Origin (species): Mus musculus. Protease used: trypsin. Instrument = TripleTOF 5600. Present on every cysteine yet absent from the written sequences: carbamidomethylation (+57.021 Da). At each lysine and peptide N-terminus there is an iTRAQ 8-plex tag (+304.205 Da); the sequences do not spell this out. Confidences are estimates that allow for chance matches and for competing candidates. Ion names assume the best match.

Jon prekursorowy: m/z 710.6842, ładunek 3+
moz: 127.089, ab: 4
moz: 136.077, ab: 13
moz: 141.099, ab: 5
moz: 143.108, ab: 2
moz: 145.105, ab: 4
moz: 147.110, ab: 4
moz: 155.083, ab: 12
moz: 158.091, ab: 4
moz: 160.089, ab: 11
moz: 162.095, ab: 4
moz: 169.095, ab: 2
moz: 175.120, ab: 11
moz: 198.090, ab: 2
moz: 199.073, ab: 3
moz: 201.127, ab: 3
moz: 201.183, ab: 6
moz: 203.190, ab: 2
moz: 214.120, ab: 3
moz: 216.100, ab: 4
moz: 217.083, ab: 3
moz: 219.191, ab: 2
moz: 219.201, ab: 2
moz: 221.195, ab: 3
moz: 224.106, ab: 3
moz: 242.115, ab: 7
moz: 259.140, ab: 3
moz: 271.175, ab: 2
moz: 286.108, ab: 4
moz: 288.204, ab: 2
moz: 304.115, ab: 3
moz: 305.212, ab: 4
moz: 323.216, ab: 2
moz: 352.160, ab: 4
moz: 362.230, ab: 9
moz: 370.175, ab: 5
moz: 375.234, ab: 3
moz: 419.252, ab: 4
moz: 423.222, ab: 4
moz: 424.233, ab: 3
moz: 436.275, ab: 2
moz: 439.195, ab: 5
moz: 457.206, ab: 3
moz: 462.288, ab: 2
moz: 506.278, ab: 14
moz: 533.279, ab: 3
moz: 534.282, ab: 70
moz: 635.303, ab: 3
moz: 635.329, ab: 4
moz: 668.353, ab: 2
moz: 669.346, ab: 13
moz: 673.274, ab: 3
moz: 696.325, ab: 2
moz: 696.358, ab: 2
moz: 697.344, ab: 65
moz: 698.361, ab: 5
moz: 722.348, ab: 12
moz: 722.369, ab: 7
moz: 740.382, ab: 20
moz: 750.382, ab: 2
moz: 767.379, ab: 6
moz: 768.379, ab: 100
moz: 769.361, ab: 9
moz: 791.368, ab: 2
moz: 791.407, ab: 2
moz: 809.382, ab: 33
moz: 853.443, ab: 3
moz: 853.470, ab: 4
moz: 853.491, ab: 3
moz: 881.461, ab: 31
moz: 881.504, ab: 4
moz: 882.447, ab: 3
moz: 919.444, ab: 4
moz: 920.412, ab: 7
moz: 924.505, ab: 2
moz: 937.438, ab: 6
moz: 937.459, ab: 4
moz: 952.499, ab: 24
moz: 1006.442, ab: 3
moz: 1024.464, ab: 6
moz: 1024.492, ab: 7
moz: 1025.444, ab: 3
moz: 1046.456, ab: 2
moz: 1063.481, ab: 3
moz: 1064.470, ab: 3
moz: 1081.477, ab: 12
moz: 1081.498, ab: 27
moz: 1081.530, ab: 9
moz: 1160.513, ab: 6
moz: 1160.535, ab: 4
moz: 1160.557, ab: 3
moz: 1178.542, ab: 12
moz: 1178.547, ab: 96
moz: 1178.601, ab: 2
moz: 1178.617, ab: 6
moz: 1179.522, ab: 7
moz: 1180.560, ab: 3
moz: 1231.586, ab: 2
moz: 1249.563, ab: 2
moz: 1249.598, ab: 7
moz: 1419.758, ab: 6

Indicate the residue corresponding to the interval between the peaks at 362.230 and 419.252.
The residue mass of glycine (G) is 57.021, which matches the gap of 57.022.

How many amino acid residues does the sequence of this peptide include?
Its length is 18 residues.

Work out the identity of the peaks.
y1 (175.120); y2 (288.204); y3 (375.234); y4 (506.278); y5 (635.329); y6 (722.348); y7 (809.382); y8 (937.438); y9 (1024.464); y10 (1081.498); y11 (1178.547); y12 (1249.598); b1 (362.230); b2 (419.252); b3 (534.282); b4 (697.344); b5 (768.379); b6 (881.461); b7 (952.499); y1-17 (158.091); y2-17 (271.175); y7-18 (791.368); y8-18 (919.444); y8-17 (920.412); y10-18 (1063.481); y10-17 (1064.470); y11-18 (1160.535); y12-18 (1231.586); b5-18 (750.382); a4 (669.346); a5 (740.382); a6 (853.470); a7 (924.505); internal PG (155.083); internal AP (169.095); internal SE-18 (199.073); internal SE (217.083); internal PGS (242.115); internal SSE (304.115); internal PGSQS (457.206); immonium Y (136.077); whole tag (305.212)

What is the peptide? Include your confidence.
GGDYALAPGSQSSEMSLR - very strong

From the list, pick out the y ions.
y1, y2, y3, y4, y5, y6, y7, y8, y9, y10, y11 and y12.

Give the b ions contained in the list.
b1, b2, b3, b4, b5, b6 and b7.

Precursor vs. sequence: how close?
The expected m/z is 710.6861, making the error -2.7 ppm.

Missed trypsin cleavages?
No missed sites.